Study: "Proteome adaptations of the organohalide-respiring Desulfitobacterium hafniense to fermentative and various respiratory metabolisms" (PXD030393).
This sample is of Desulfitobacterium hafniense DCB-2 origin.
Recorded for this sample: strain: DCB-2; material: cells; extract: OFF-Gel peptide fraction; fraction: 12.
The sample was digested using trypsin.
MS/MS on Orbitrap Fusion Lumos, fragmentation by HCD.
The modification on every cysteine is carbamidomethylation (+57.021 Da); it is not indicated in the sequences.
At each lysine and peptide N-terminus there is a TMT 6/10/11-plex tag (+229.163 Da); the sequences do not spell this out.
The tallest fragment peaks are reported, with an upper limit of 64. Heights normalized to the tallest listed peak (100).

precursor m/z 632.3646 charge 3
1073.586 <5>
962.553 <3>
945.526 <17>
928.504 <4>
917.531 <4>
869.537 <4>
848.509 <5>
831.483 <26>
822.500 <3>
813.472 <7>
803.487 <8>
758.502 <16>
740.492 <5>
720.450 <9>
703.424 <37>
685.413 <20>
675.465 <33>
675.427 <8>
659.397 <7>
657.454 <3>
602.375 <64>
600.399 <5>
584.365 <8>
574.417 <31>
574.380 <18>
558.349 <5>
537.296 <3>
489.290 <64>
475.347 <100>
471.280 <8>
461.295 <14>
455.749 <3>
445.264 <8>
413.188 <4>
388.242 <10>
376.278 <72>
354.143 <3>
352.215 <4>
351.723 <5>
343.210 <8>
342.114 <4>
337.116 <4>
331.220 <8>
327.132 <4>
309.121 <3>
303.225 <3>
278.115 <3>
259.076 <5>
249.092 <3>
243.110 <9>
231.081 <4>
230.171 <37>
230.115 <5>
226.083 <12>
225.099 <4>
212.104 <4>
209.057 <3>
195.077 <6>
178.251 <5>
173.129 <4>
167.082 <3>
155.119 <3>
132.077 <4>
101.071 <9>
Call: TGTLTQNQM[Oxidation]TVVK
Est. probability: 99%
Not ruled out: none
Mods: oxidation on M9
Formula: C75[13C]8H145N19[15N]2O26S
Calculated mass: 1894.0599 Da
Mass error: +6.3 ppm
Explained intensity: 82%
Bond coverage: 12 of 12
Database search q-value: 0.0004
Protein: P-type Ca(2+) transporter (Dhaf_2380, B8FTH5)
Measured neutral mass: 1894.072 Da
Order not fixed by the main ion series: none
Ions assigned: 376.278 (y1), 475.347 (y2), 574.417 (y3), 675.465 (y4), 822.500 (y5), 331.220 (b1), 388.242 (b2), 489.290 (b3), 602.375 (b4), 703.424 (b5), 831.483 (b6), 945.526 (b7), 1073.586 (b8), 657.454 (y4-H2O), 758.502 (y5-CH4SO), 471.280 (b3-H2O), 584.365 (b4-H2O), 685.413 (b5-H2O), 813.472 (b6-H2O), 928.504 (b7-NH3), 303.225 (a1), 461.295 (a3), 574.380 (a4), 675.427 (a5), 803.487 (a6), 917.531 (a7), 212.104 (int. TQ-H2O), 230.115 (int. TQ), 231.081 (int. M[Oxidation]T-H2O), 243.110 (int. QN), 249.092 (int. M[Oxidation]T), 101.071 (immonium Q), 230.171 (whole tag)